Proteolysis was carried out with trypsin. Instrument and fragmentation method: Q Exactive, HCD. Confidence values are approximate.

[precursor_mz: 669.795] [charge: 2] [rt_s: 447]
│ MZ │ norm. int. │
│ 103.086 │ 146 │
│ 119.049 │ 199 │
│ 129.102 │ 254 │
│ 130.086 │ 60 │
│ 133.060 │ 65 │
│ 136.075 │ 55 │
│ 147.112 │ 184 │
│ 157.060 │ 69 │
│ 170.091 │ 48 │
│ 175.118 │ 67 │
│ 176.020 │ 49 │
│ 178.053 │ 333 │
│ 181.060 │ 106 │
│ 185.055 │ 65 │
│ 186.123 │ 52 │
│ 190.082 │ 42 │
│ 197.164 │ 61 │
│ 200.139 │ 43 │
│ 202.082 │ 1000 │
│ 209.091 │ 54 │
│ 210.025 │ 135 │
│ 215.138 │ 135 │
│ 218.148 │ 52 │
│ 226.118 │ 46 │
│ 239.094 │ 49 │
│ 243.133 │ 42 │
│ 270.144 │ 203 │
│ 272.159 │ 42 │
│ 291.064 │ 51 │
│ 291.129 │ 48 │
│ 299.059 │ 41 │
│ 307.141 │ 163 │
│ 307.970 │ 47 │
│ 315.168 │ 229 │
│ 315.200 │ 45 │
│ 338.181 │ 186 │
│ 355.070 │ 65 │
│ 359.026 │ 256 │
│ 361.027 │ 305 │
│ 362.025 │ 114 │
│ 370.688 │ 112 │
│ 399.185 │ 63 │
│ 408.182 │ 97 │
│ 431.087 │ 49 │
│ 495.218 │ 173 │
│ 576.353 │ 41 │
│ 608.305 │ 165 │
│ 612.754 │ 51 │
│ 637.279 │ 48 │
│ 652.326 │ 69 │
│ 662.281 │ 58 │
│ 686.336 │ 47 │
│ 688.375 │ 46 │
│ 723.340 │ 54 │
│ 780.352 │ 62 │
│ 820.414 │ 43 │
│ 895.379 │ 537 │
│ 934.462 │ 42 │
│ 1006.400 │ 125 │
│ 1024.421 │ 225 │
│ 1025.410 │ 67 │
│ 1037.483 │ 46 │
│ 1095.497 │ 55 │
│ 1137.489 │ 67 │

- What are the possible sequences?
  SNLEN(+0.98)GDISTC(+57.02)K
Probability: 99%

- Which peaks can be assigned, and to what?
  y1-H2O (129.102), y1-NH3 (130.086), y1 (147.112), b2-NH3 (185.055), b2 (202.082), int. LE-CO (215.138), int. LE (243.133), y2 (307.141), b3 (315.168), y4 (495.218), y5 (608.305), y7 (780.352), y8 (895.379), y9-H2O (1006.400), y9 (1024.421)

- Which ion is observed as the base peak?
  What appears at m/z 202.082 is b2, namely the first 2 residues (SN), charge 1+.

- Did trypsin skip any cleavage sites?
  Missed cleavages: none.

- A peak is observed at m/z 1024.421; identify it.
  The identity of the m/z 1024.421 peak is y9: the last 9 residues (ENGDISTCK), charge 1+.

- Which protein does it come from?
  Myosin-I heavy chain (myoI, Q9U1M8, Dictyostelium discoideum), residues 2052 to 2063.